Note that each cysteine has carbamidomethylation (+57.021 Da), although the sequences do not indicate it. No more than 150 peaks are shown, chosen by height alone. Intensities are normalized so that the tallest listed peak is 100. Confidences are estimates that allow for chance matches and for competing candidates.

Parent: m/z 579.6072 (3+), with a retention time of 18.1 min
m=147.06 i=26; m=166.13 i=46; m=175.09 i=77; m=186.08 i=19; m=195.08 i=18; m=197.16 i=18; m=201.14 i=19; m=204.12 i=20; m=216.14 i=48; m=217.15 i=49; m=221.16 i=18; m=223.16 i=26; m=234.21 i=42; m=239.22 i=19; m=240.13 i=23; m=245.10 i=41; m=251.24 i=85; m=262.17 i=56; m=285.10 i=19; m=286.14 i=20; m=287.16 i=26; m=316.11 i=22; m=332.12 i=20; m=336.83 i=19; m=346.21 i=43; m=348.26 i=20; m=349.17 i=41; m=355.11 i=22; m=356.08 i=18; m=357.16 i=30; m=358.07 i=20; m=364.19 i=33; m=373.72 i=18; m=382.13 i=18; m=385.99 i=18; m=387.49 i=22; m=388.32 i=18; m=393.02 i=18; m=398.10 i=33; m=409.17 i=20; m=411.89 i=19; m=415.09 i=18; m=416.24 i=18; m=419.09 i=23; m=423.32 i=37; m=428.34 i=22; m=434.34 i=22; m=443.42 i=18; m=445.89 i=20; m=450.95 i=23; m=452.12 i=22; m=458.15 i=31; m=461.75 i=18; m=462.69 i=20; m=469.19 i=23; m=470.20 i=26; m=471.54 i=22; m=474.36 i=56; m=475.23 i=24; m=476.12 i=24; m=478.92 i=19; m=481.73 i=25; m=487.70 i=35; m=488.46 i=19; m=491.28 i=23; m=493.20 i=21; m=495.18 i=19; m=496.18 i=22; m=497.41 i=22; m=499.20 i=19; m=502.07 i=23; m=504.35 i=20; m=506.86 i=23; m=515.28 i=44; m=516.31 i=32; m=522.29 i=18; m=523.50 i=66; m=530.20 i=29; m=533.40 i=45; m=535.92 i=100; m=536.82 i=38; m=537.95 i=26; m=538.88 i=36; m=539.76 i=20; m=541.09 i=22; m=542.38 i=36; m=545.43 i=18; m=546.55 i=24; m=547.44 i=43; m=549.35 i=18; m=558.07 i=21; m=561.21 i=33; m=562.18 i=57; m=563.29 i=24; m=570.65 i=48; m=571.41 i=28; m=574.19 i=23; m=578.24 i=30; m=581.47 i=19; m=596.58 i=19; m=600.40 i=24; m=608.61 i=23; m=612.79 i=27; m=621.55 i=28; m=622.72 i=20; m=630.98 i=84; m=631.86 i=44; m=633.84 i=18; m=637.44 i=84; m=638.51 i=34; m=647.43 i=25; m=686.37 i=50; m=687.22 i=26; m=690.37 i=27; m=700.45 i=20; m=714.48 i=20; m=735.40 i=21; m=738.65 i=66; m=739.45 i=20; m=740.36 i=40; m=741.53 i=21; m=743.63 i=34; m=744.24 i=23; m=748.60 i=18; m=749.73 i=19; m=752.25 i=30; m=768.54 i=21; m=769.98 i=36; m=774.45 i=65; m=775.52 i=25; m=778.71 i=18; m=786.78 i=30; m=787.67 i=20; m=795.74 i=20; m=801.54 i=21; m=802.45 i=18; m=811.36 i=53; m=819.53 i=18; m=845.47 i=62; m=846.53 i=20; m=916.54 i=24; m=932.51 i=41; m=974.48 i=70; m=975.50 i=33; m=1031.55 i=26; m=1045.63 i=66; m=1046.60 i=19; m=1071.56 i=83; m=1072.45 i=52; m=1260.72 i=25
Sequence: FNSQSQAEAHYKGNR (very high, 99%)
Matched intensity: 25%
Bond coverage: 11 of 14
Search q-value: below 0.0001
Observed mass: 1735.800 Da
Assignments:
| m/z | ion |
|---|---|
| 175.09 | y1+ |
| 346.21 | y3+ |
| 474.36 | y4+ |
| 637.44 | y5+ |
| 774.45 | y6+ |
| 845.47 | y7+ |
| 423.32 | y7++ |
| 974.48 | y8+ |
| 487.70 | y8++ |
| 1045.63 | y9+ |
| 523.50 | y9++ |
| 1260.72 | y11+ |
| 630.98 | y11++ |
| 738.65 | y13++ |
| 262.17 | b2+ |
| 349.17 | b3+ |
| 234.21 | a2+ |
| 475.23 | y4+ isotope |
| 638.51 | y5+ isotope |
| 775.52 | y6+ isotope |
| 846.53 | y7+ isotope |
| 975.50 | y8+ isotope |
| 1046.60 | y9+ isotope |

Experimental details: Sample origin: Mus musculus. Digested with trypsin. Fragment tolerance: 0.5 m/z.